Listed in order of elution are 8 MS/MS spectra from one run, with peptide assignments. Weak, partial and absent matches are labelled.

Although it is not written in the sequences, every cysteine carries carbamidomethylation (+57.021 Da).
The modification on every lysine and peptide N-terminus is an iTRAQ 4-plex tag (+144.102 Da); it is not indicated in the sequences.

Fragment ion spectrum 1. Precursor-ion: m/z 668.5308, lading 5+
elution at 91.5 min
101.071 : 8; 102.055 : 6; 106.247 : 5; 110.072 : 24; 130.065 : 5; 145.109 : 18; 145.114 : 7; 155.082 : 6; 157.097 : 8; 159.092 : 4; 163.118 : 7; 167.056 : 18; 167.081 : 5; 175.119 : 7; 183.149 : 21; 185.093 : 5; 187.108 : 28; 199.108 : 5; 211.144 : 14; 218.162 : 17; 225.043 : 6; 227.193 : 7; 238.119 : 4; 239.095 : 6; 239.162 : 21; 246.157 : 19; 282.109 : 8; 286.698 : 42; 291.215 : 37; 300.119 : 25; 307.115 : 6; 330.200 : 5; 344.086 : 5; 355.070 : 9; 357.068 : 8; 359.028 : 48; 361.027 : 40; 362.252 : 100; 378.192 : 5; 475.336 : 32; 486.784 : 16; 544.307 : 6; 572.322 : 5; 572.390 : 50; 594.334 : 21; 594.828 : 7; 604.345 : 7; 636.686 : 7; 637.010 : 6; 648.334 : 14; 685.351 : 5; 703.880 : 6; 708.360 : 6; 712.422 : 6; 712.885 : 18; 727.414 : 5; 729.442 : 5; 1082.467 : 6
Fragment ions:
- 291.215: y1 +K
- 362.252: y2 +A
- 475.336: y3 +I
- 572.390: y4 +P
- 286.698: y4^2+
- 246.157: b1 +T
- 486.784: b6^2+
- 594.334: b8^2+ +NT
- 712.885: b11-H3PO4^2+
- 218.162: a1
- 157.097: internal-SP-CO
- 167.081: internal-SP-H2O
- 183.149: internal-PI-CO
- 185.093: internal-SP
- 199.108: internal-TP
- 211.144: internal-PI
- 727.414: internal-PEKLD
- 102.055: imm(E)
- 145.109: intact tag
Candidates:
1) TPEKLDNTPAS[+79.9663]PPRSPTEPS[+79.9663]DTPIAK (unlikely)
2) TPEKLDNTPAS[+79.9663]PPRS[+79.9663]PTEPSDTPIAK (unlikely)
3) TPEKLDNTPAS[+79.9663]PPRSPTEPSDT[+79.9663]PIAK (unlikely)

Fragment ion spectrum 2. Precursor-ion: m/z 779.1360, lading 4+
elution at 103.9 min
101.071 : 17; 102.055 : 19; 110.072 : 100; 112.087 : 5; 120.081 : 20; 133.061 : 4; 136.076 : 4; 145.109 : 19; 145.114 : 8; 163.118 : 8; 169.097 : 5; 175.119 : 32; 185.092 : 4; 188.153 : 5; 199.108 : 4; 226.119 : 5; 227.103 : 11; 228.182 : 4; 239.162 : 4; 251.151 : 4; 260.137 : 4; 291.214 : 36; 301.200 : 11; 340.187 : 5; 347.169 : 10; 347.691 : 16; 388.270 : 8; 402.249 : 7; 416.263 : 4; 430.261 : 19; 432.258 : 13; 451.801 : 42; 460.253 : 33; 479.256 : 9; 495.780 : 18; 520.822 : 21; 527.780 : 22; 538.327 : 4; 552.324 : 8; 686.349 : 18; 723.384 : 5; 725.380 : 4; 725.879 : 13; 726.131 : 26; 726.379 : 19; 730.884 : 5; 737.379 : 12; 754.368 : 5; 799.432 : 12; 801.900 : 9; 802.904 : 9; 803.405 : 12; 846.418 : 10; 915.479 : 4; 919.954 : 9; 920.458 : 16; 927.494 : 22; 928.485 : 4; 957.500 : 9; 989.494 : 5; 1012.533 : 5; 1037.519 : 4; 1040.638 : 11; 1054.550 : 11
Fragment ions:
- 175.119: y1 +R
- 347.691: y5^2+
- 260.137: b1 +D
- 347.169: b2 +S
- 460.253: b3 +L
- 686.349: b5 +PE
- 799.432: b6 +L
- 927.494: b7 +Q
- 957.500: y8-H3PO4
- 479.256: y8-H3PO4^2+
- 1054.550: y9-H3PO4
- 527.780: y9-H3PO4^2+
- 802.904: y15-H3PO4^2+
- 846.418: y16-H3PO4^2+
- 919.954: y17-H3PO4^2+
- 432.258: a3
- 169.097: internal-AP
- 185.092: internal-SP
- 199.108: internal-PE-CO
- 227.103: internal-PE
- 251.151: internal-LH
- 340.187: internal-LPE
- 101.071: imm(Q)
- 102.055: imm(E)
- 110.072: imm(H)
- 112.087: imm(R-NH3)
- 120.081: imm(F)
- 145.109: intact tag
- 803.405: y15-H3PO4^2+ isotope
- 920.458: y17-H3PO4^2+ isotope
Candidates:
1) DSLPELQLHFSPGHSTAPPPS[+79.9663]PHRER (confident)

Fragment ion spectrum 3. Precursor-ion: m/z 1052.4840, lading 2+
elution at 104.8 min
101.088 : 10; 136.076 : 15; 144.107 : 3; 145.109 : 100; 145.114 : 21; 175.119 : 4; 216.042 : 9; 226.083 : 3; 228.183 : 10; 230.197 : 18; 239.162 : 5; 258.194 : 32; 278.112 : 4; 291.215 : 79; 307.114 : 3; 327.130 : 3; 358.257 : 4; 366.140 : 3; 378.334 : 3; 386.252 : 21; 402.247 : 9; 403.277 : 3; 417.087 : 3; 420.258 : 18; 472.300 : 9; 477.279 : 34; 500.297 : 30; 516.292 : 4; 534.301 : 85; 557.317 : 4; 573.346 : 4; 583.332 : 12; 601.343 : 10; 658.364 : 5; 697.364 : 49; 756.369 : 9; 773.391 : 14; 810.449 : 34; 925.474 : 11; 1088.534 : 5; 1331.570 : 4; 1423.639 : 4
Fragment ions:
- 291.215: y1 +K
- 420.258: y2 +E
- 477.279: y3 +G
- 534.301: y4 +G
- 697.364: y5 +Y
- 810.449: y6 +L
- 925.474: y7 +D
- 1088.534: y8 +Y
- 1331.570: y9 +Y[+79.9663]
- 258.194: b1 +I
- 386.252: b2 +Q
- 500.297: b3 +N
- 601.343: b4 +T
- 658.364: b5 +G
- 773.391: b6 +D
- 402.247: y2-H2O
- 516.292: y4-H2O
- 583.332: b4-H2O
- 756.369: b6-NH3
- 230.197: a1
- 358.257: a2
- 472.300: a3
- 573.346: a4
- 278.112: internal-YGG
- 136.076: imm(Y)
- 216.042: imm(Y(ph))
- 145.109: intact tag
Candidates:
1) IQNTGDY[+79.9663]YDLYGGEK (probable)

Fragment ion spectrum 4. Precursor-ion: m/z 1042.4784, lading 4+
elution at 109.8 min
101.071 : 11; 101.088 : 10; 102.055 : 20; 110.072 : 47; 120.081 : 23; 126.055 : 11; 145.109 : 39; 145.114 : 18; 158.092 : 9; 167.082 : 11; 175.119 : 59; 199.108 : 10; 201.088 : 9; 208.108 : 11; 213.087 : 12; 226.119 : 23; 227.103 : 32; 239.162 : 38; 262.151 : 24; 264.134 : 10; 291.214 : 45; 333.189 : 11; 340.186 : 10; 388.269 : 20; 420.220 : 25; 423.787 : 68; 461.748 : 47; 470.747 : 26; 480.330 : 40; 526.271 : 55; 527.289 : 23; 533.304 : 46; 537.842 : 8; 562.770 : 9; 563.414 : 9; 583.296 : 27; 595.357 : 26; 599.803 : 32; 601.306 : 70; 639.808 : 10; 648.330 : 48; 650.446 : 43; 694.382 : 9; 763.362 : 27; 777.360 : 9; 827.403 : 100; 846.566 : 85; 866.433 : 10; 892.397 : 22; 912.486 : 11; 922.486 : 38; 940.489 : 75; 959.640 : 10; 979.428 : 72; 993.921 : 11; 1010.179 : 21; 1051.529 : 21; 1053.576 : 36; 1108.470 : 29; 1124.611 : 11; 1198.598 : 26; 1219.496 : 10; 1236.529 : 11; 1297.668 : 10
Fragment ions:
- 175.119: y1 +R
- 262.151: y2 +S
- 333.189: y3 +A
- 420.220: y4 +S
- 533.304: y5 +L
- 648.330: y6 +D
- 763.362: y7 +D
- 892.397: y8 +E
- 979.428: y9 +S
- 1108.470: y10 +E
- 1236.529: y11 +Q
- 601.306: b5
- 827.403: b7 +PE
- 940.489: b8 +L
- 1053.576: b9 +L
- 1124.611: b10 +A
- 158.092: y1-NH3
- 1219.496: y11-NH3
- 583.296: b5-H2O
- 922.486: b8-H2O
- 912.486: a8
- 199.108: internal-PT
- 201.088: internal-EA
- 213.087: internal-PD
- 227.103: internal-PE
- 340.186: internal-PEL
- 101.071: imm(Q)
- 102.055: imm(E)
- 145.109: intact tag
Candidates:
1) SNGPTPELLASS[+79.9663]PPDNKSPDEATAADQESEDDLSASR (possible)
2) SNGPTPELLASSPPDNKS[+79.9663]PDEATAADQESEDDLSASR (unlikely)
3) SNGPTPELLAS[+79.9663]SPPDNKSPDEATAADQESEDDLSASR (unlikely)

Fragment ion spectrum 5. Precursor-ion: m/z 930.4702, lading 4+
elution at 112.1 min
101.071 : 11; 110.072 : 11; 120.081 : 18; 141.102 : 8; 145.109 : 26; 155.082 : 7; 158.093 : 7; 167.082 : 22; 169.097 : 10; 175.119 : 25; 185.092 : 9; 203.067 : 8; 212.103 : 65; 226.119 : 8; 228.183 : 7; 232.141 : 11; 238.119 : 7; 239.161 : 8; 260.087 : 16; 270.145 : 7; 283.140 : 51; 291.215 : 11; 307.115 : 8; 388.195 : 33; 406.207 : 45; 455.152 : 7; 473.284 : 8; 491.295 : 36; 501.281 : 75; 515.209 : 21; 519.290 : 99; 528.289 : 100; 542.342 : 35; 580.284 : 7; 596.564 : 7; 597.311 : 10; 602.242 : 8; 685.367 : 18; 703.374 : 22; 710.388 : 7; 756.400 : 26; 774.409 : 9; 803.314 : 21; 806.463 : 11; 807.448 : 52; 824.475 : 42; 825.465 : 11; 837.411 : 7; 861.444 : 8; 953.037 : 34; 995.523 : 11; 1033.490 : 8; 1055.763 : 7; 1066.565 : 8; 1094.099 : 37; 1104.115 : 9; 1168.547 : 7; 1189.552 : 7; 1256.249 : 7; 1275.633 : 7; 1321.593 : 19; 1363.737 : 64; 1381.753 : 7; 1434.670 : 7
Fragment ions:
- 175.119: y1 +R
- 528.289: y5
- 232.141: b1 +S
- 406.207: b3 +SS
- 519.290: b4 +L
- 703.374: b6 +PS
- 774.409: b7 +A
- 861.444: b8 +S
- 1033.490: b10 +GD
- 1321.593: b13 +SSN
- 1434.670: b14 +L
- 158.093: y1-NH3
- 597.311: y6-H3PO4
- 710.388: y7-H3PO4
- 807.448: y8-H3PO4
- 995.523: y10-H3PO4
- 1066.565: y11-H3PO4
- 1363.737: y14-H3PO4
- 953.037: y18-H3PO4^2+
- 1094.099: y21-H3PO4^2+
- 388.195: b3-H2O
- 501.281: b4-H2O
- 685.367: b6-H2O
- 756.400: b7-H2O
- 1189.552: b12-H2O
- 491.295: a4
- 141.102: internal-AP-CO
- 167.082: internal-PS-H2O
- 169.097: internal-AP
- 185.092: internal-PS
- 203.067: internal-DS
- 212.103: internal-PN
- 226.119: internal-PQ
- 260.087: internal-SGD
- 270.145: internal-PAT
- 283.140: internal-PNA
- 515.209: internal-PSASGD
- 542.342: internal-PATK
- 101.071: imm(Q)
- 145.109: intact tag
Candidates:
1) SSSLPSASGDSSNLPNAPATKPSIASTPLS[+79.9663]PQAGR (confident)

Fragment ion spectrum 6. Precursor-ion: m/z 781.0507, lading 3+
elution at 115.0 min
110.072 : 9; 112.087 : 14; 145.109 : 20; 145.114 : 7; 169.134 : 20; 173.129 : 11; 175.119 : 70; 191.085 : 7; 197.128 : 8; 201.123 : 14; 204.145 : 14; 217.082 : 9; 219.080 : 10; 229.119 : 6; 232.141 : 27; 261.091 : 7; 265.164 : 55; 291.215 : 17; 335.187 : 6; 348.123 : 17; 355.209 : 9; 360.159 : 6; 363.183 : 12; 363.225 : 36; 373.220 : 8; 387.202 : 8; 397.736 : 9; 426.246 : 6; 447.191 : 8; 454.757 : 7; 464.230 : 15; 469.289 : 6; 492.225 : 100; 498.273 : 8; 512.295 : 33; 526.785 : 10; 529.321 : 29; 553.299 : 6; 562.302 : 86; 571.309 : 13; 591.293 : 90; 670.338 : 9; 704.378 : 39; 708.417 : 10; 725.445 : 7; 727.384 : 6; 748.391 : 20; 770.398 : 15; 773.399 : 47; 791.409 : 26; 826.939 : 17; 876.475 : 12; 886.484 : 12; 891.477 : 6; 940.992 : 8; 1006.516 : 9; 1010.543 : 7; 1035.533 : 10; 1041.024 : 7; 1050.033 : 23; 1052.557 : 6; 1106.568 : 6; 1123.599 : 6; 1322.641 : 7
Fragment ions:
- 175.119: y1 +R
- 529.321: y4 +PTR
- 265.164: y4^2+
- 725.445: y6 +PV
- 363.225: y6^2+
- 232.141: b1 +S
- 363.183: b2 +M
- 492.225: b3 +E
- 591.293: b4 +V
- 704.378: b5 +L
- 791.409: b6 +S
- 512.295: y4-NH3
- 708.417: y6-NH3
- 397.736: y7-H3PO4^2+
- 426.246: y8-H3PO4^2+
- 454.757: y9-H3PO4^2+
- 498.273: y10-H3PO4^2+
- 1052.557: y11-H3PO4
- 526.785: y11-H3PO4^2+
- 1123.599: y12-H3PO4
- 562.302: y12-H3PO4^2+
- 670.338: y14-H3PO4^2+
- 770.398: y16-H3PO4^2+
- 826.939: y17-H3PO4^2+
- 876.475: y18-H3PO4^2+
- 940.992: y19-H3PO4^2+
- 1006.516: y20-H3PO4^2+
- 773.399: b6-H2O
- 886.484: b7-H2O
- 204.145: a1
- 335.187: a2
- 464.230: a3
- 748.391: p-H3PO4^3+
- 169.134: internal-PV-CO
- 173.129: internal-LS-CO
- 197.128: internal-PV
- 201.123: internal-LS
- 217.082: internal-TD
- 229.119: internal-EV
- 261.091: internal-ME
- 355.209: internal-PTR
- 360.159: internal-MEV
- 112.087: imm(R-NH3)
- 145.109: intact tag
Candidates:
1) SMEVLSITDAGSGGS[+79.9663]PVPTRR (confident)

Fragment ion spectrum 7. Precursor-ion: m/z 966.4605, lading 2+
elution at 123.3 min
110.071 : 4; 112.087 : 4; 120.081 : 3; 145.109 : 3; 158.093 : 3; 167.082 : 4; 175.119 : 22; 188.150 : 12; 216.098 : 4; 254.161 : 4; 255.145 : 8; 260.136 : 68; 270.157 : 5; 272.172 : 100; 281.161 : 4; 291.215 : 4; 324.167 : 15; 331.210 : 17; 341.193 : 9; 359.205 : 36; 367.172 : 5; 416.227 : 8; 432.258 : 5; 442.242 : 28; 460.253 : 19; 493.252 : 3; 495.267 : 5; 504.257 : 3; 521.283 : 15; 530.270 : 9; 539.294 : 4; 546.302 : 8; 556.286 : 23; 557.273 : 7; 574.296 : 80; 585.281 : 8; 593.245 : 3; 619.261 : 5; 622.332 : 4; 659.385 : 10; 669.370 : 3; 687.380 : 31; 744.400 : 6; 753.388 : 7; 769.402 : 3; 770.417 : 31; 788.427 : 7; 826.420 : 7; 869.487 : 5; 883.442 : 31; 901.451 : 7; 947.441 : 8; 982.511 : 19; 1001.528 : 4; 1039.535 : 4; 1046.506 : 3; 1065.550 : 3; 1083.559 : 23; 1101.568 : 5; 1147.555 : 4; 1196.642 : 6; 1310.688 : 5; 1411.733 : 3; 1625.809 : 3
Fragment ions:
- 175.119: y1 +R
- 272.172: y2 +P
- 260.136: b1 +D
- 359.205: b2 +V
- 460.253: b3 +T
- 574.296: b4 +N
- 687.380: b5 +L
- 788.427: b6 +T
- 158.093: y1-NH3
- 254.161: y2-H2O
- 255.145: y2-NH3
- 585.281: y5-H3PO4
- 619.261: y5-CH4SO
- 947.441: y9-H3PO4
- 1046.506: y10-H3PO4
- 1147.555: y11-H3PO4
- 341.193: b2-H2O
- 442.242: b3-H2O
- 556.286: b4-H2O
- 557.273: b4-NH3
- 669.370: b5-H2O
- 770.417: b6-H2O
- 869.487: b7-H2O
- 331.210: a2
- 432.258: a3
- 546.302: a4
- 659.385: a5
- 216.098: internal-TN
- 112.087: imm(R-NH3)
- 120.081: imm(F)
- 145.109: intact tag
Candidates:
1) DVTNLTVGGFTPM[+15.9949]S[+79.9663]PR (confident)

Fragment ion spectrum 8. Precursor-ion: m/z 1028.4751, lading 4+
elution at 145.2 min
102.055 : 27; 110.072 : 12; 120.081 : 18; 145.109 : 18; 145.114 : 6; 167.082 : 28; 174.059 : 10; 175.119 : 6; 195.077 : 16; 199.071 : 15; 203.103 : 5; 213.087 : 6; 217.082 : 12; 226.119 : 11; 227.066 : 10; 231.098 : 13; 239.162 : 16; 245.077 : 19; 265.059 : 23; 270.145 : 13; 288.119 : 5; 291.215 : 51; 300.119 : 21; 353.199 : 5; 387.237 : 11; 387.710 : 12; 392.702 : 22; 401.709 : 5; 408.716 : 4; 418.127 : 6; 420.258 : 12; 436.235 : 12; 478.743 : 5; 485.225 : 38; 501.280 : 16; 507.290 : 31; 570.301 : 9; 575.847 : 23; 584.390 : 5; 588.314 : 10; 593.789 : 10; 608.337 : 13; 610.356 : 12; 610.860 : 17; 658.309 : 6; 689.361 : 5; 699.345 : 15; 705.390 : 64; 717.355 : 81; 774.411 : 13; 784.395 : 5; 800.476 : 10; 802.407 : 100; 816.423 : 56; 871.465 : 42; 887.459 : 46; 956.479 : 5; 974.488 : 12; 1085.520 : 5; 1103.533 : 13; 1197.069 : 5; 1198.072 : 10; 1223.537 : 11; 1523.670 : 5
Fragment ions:
- 291.215: y1 +K
- 420.258: y2 +E
- 507.290: y3 +S
- 608.337: y4 +T
- 705.390: y5 +P
- 353.199: y5^2+
- 485.225: y7^2+ +PS[+79.9663]
- 387.237: b2 +EL
- 501.280: b3 +N
- 588.314: b4 +S
- 717.355: b5 +E
- 816.423: b6 +V
- 887.459: b7 +A
- 974.488: b8 +S
- 1103.533: b9 +E
- 774.411: y6-H3PO4
- 387.710: y6-H3PO4^2+
- 871.465: y7-H3PO4
- 436.235: y7-H3PO4^2+
- 1197.069: y20-H3PO4^2+
- 570.301: b4-H2O
- 699.345: b5-H2O
- 956.479: b8-H2O
- 1085.520: b9-H2O
- 689.361: a5
- 199.071: internal-SE-H2O
- 203.103: internal-ET-CO
- 213.087: internal-ET-H2O
- 217.082: internal-SE
- 226.119: internal-PQ
- 227.066: internal-ED-H2O
- 231.098: internal-ET
- 245.077: internal-ED
- 265.059: internal-PS[+79.9663]
- 288.119: internal-ASE
- 102.055: imm(E)
- 120.081: imm(F)
- 145.109: intact tag
Candidates:
1) ELNSEVASETESTVDSEFSRPQFEDLAPS[+79.9663]PTSEK (probable)

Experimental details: Sample source (organism): Mus musculus. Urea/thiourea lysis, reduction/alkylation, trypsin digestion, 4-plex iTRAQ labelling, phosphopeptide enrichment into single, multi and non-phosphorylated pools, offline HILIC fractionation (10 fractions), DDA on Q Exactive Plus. Sample details: material: primary astrocytes; extract: singly phosphorylated peptides; fraction: 2. Protease for the digest: trypsin.